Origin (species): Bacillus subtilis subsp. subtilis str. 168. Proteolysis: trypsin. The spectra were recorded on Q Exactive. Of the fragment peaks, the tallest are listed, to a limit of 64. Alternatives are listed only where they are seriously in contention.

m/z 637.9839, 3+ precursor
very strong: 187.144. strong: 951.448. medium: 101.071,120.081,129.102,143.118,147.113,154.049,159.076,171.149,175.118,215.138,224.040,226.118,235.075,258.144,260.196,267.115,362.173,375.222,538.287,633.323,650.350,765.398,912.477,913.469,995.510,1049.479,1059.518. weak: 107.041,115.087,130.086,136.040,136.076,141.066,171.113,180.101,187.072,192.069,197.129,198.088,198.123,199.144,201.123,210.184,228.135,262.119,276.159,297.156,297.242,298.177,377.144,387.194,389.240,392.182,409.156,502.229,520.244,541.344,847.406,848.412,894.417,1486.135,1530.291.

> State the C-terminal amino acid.
K = lysine.

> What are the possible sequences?
- SM[+15.9949]ITALGTGIGEDFNLEK (99%)

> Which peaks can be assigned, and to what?
y8 (951.45) | y1 (147.11) | b2 (235.08) | y1-18 (129.10) | immonium F (120.08) | y5 (650.35) | M[+15.9949]IT internal (362.17) | y2-18 (258.14) | b6 (633.32) | y1-17 (130.09) | b5-18 (502.23) | y2 (276.16) | GIG internal (228.14) | DFN internal (377.14) | b5 (520.24) | b9 (848.41) | y7 (894.42) | y3 (389.24)

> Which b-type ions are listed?
b2, b5, b6 and b9.

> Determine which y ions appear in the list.
y1, y2, y3, y5, y7 and y8.